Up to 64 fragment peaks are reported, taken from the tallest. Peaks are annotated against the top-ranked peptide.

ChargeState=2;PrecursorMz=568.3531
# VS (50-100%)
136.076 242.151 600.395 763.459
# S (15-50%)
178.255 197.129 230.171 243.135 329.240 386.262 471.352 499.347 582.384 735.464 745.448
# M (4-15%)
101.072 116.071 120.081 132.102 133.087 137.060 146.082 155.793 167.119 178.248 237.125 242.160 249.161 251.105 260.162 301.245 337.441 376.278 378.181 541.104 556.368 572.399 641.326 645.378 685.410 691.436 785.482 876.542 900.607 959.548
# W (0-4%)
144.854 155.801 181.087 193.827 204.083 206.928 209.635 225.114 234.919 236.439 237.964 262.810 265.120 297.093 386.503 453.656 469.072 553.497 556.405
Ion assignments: 132.102 -> y1 +L, 260.162 -> y2 +Q, 329.240 -> b1 +(tmt)-V, 386.262 -> b2 +G, 499.347 -> b3 +I, 600.395 -> b4 +T, 763.459 -> b5 +Y, 876.542 -> b6 +L, 242.151 -> y2-H2O, 243.135 -> y2-NH3, 582.384 -> b4-H2O, 745.448 -> b5-H2O, 301.245 -> a1, 471.352 -> a3, 572.399 -> a4, 735.464 -> a5, 237.125 -> TY-CO internal, 265.120 -> TY internal, 101.072 -> imm(Q), 136.076 -> imm(Y), 230.171 -> intact tag
Top candidate: (tmt)-VGITYLQL
Estimated confidence: 0.99
Modifications: a TMT 6/10/11-plex tag on the N-terminus
Molecular formula: C51[13C]4H91N10[15N]O14
Calculated mass: 1134.6852 Da
Mass error: +5.7 ppm
Share of listed intensity explained: 68%
From protein: Pyruvate kinase (Dhaf_2755, B8FWG8)
Residues: 105-112
Protein's organism: Desulfitobacterium hafniense
Observed mass: 1134.692 Da
Order not shown by the fragments: none

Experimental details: The material is from Desulfitobacterium hafniense DCB-2. Cell pellets sonicated, SDS-solubilised, FASP digestion with Lys-C/trypsin, TMT10plex labelling, pooled, OFF-Gel fractionation into 12 fractions; nano RP C18 LC on Orbitrap Fusion Lumos, top-speed DDA with HCD. Sample conditions: strain: DCB-2; material: cells; extract: OFF-Gel peptide fraction; fraction: 06. The enzyme used for digestion was trypsin. Mass spectrometer: Orbitrap Fusion Lumos. Fragmentation method: HCD.